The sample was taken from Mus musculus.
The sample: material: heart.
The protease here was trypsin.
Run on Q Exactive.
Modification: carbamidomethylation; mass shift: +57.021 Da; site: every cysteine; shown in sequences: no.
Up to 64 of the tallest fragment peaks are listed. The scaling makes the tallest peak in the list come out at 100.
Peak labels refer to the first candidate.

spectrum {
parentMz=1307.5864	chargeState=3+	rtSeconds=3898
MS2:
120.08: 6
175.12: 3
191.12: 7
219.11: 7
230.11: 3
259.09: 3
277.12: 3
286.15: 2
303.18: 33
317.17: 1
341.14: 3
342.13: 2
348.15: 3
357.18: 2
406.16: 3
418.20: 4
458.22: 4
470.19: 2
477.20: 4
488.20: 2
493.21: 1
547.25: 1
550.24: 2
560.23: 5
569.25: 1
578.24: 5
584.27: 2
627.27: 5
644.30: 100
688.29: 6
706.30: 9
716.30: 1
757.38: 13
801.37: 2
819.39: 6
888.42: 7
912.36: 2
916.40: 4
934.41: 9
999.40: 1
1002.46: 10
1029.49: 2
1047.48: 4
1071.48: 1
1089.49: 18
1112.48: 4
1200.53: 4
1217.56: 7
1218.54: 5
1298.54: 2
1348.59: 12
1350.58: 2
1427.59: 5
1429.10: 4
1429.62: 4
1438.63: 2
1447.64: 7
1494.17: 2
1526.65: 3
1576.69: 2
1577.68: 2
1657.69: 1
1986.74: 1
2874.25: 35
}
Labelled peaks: imm. F at 120.08; y1 at 175.12; a2 at 191.12; b2 at 219.11; int(TQ) at 230.11; int(EE) at 259.09; int(FE) at 277.12; y2-NH3 at 286.15; y2 at 303.18; int(PED) at 342.13; b3 at 348.15; int(QID) at 357.18; int(FEE) at 406.16; y3 at 418.20; int(TQID) at 458.22; int(PEDQ) at 470.19; b4 at 477.20; int(EETQ) at 488.20; int(PGGGSH) at 493.21; y4 at 547.25; b5-H2O at 560.23; b5 at 578.24; y5-NH3 at 627.27; y5 at 644.30; b6-H2O at 688.29; b6 at 706.30; y6 at 757.38; b7-H2O at 801.37; b7 at 819.39; y7 at 888.42; b8-H2O at 916.40; b8 at 934.41; y8 at 1002.46; b9-H2O at 1029.49; y9-H2O at 1071.48; y9 at 1089.49; y10-NH3 at 1200.53; y10 at 1217.56; y11 at 1348.59; y27-NH3^2 at 1429.10; y28^2 at 1494.17; y13 at 1576.69; y27 at 2874.25
ID: AFEETQIDIPGGGSHGGSSMSLWEVMQSNMIPEDQR
Estimated confidence: secure, 99%
Modified residues: none
Theoretical neutral mass: 3919.7451 Da
Matched intensity: 87%
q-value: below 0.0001
Protein match: Plectin (Plec, Q9QXS1)
Taxon: Mus musculus
Measured neutral mass: 3919.737 Da
Residues the ladder does not order: A1-F2, P10-W23, E24-V25